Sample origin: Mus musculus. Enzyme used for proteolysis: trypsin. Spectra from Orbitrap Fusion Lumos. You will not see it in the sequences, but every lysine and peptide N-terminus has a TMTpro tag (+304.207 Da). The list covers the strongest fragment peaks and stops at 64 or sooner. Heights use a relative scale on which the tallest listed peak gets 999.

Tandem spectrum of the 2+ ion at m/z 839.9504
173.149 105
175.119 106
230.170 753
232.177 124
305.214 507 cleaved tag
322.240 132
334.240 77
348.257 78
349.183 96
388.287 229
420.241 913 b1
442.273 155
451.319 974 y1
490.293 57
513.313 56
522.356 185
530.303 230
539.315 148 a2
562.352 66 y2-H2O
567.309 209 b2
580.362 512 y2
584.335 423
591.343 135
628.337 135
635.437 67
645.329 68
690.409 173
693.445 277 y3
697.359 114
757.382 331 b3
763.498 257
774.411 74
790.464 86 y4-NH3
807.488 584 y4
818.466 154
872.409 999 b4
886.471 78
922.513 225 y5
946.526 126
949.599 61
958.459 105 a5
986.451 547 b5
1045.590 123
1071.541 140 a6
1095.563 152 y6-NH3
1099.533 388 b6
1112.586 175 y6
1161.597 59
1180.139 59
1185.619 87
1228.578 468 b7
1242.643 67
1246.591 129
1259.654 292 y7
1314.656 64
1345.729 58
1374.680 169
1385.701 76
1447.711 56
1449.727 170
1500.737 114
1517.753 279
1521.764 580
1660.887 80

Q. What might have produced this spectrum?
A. DFW[Trp->Kynurenin]DNLEK, probability 0.90